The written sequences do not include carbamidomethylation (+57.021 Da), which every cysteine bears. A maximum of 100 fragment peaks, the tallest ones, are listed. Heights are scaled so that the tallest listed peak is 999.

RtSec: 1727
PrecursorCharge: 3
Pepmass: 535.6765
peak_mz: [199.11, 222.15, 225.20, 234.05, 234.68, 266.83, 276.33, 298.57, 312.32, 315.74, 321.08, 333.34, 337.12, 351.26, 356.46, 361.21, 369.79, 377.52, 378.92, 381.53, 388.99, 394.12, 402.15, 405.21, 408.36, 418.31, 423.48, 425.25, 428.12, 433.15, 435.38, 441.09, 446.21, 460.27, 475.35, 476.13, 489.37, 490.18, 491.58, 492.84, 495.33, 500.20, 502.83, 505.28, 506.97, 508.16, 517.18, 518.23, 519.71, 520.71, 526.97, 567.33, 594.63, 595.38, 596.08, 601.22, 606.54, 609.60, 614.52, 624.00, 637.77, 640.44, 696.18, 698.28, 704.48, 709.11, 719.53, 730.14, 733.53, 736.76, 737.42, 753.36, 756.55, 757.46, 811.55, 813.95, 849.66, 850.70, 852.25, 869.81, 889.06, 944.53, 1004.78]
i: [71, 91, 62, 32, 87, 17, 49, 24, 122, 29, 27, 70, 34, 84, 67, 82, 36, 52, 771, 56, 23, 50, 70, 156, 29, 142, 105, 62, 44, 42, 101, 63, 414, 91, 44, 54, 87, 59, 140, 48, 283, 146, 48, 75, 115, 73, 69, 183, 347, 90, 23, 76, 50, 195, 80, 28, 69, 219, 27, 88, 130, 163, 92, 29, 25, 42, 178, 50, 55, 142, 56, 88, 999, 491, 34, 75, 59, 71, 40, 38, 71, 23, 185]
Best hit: VGKAPVAILPGVDIKK
Assignment confidence: very high, 99%
Modified residues: none | Monoisotopic mass: 1604.0025 Da | Matched intensity: 34% | Bonds covered: 5 of 15 | Organism: Acetobacterium wieringae | Residues whose order the peaks leave open: G2-A7, P10-D13, I14-K15
Labelled peaks: y7 at 756.55, y7^2 at 378.92, y7 13C at 757.46, b13^2 at 609.60, a7 at 595.38, b7^2 at 312.32, y8^2 or b5-H2O at 435.38, y15^2 at 753.36, b9 at 849.66, b15^2 at 730.14

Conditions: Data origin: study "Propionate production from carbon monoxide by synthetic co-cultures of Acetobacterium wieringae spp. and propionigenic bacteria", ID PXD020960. Species listed for the study: Acetobacterium wieringae and Anaerotignum neopropionicum DSM 3847. Conditions of this sample: strain: Acetobacterium wieringae strain JM + Anaerotignum neopropionicum DSM 3847; material: cell pellet; treatment: carbon monoxide with 20 mM acetate; medium: basal medium with 1 mM formate, 0.1 g/L yeast extract, 20 mM acetate, CO/N2/CO2 (50:30:20) headspace; time: day 15; extract: SDS lysate, in-gel trypsin digest; fraction: gel slice 3. Proteins were subjected to digestion with trypsin. MS/MS on LTQ Orbitrap, fragmentation by CID. Fragments were measured at unit resolution, so match them within 0.5 m/z.